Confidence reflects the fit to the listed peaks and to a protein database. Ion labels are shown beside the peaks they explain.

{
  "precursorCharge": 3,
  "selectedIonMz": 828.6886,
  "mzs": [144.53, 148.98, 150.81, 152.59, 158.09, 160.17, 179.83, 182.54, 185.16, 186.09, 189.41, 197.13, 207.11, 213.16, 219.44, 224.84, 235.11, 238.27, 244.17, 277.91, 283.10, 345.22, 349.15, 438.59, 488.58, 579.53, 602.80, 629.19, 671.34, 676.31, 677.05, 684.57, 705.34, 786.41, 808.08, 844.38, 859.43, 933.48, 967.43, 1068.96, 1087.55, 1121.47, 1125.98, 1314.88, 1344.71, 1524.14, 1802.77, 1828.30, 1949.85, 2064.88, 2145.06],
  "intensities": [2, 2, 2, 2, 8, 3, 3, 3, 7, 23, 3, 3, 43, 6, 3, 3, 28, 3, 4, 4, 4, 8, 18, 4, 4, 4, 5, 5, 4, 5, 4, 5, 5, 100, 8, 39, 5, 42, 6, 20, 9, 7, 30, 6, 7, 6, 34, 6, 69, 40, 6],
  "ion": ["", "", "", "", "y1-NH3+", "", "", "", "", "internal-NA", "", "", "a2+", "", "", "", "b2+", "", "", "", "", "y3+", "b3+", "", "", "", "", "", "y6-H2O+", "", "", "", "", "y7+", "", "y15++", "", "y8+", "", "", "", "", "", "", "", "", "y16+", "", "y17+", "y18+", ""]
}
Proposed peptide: AYNADFDGDEMNAHFPQSELGR
Match confidence: fairly confident, 90%
Chemical formula: C106H150N30O38S
Error: -0.3 ppm
Matched intensity: 68%
Bonds covered: 9 of 21
Protein: DNA-directed RNA polymerase I subunit RPA1 (Polr1a, O35134)
Protein positions: 591-612
Taxon: Mus musculus
Measured neutral mass: 2483.044 Da

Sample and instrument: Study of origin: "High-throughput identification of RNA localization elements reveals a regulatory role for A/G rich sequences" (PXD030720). The sample analysed here came from Mus musculus. Sample conditions: material: RNA pull-down eluate from differentiated neuronal cell lysate; extract: desthiobiotinylated RNA affinity purification. Enzyme: trypsin. The mass spectrometer used for acquisition was Q Exactive HF. Multiply charged fragments may be listed at their singly charged m/z, since the data were charge-deconvoluted.